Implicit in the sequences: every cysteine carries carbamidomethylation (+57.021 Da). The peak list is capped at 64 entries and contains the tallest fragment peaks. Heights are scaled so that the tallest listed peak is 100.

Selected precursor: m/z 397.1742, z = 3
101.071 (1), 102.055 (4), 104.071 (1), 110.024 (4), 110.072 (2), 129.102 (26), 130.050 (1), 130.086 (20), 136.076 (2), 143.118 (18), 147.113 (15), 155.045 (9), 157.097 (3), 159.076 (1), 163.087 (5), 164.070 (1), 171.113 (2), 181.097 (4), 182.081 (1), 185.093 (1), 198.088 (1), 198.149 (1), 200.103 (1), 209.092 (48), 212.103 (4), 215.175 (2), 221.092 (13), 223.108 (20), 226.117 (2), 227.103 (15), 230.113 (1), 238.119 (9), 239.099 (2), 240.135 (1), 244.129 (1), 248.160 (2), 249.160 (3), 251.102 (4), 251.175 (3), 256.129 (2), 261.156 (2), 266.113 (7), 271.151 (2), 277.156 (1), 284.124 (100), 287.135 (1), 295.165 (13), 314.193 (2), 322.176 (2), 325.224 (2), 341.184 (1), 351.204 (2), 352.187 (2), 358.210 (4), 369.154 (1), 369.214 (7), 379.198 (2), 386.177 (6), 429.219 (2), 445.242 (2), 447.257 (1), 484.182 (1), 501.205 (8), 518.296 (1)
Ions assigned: y1 +K at 147.11 | y2 +N at 261.16 | y3 +P at 358.21 | y4 +S at 445.24 | b2 +RN at 271.15 | b3 +D at 386.18 | b4 +D at 501.21 | y1-18 at 129.10 | y1-17 at 130.09 | y2-17 at 244.13 | y3-17 at 341.18 | b3-17 at 369.15 | b4-17 at 484.18 | Imm-E at 102.06
Top hit: RNDDEDSPNK (secure)
Molecular formula: C45H72N16O22
Theoretical neutral mass: 1188.5007 Da
Protein: Large ribosomal subunit protein eL31 (RpL31, Q9V597)
Position in protein: 89-98
Protein's organism: Drosophila melanogaster
Observed mass: 1188.501 Da
Residues whose order the peaks leave open: R1-N2, E5-D6

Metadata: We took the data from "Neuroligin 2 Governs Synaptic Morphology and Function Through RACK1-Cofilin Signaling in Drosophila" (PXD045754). Species sampled: Drosophila melanogaster. Experimental condition: extract: affinity pull-down. enzyme=trypsin. MS2 spectra: HCD, acquired on Q Exactive.